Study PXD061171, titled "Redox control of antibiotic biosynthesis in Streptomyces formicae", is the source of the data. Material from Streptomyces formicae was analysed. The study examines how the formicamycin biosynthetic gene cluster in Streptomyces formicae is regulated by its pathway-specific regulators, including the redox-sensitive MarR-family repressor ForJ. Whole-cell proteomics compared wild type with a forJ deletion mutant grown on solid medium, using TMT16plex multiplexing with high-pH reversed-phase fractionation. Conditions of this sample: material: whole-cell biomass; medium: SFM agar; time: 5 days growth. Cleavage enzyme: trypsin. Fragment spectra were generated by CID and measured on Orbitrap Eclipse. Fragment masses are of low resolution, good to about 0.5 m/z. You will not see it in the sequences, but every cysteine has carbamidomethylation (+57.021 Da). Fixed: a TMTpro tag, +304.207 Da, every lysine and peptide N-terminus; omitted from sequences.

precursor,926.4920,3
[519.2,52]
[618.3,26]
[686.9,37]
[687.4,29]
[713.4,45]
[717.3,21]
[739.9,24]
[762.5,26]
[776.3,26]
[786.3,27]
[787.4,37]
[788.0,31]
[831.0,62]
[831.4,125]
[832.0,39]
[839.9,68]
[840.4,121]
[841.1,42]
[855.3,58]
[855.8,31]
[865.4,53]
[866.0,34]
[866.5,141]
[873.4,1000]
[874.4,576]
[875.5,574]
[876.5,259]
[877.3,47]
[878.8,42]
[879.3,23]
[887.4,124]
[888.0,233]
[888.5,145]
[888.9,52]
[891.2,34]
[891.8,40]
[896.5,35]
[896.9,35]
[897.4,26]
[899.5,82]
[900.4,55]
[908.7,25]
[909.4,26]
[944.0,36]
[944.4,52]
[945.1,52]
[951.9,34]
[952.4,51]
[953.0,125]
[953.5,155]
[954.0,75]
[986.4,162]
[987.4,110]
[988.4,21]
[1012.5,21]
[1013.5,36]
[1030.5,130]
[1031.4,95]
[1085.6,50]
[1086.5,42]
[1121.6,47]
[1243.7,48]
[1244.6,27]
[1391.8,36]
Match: ATLGDIPLGTFSNSLLPGTVDNDR
Assignment confidence: probable
PTMs: only the fixed ones
Molecular formula: C115[13C]7H198N30[15N]2O41
Calculated monoisotopic mass: 2776.4568 Da
Mass error: -0.9 ppm
Intensity explained: 48%
Source protein: Phytase-like domain-containing protein (KY5_0552, A0A291Q1F8)
Organism: Streptomyces formicae
Specificity: one end was not made by the enzyme
Residues the ladder does not order: A1-D5, I6-L8, G9-T10, F11-S14, D21-R24
Annotation:
y4+: 519.2
y5+: 618.3
b5+: 762.5
y7+: 776.3
b14-H2O++ or b14-NH3++: 831.4
b14++: 840.4
y8-H2O+: 855.3
y8+: 873.4
y8+ isotope: 874.4
b15-H2O++: 887.4
b15++: 896.5
b16++: 953.5
y9+: 986.4
y9+ isotope: 987.4
b18++: 1030.5
b8+: 1085.6
b8+ isotope: 1086.5
b10+: 1243.7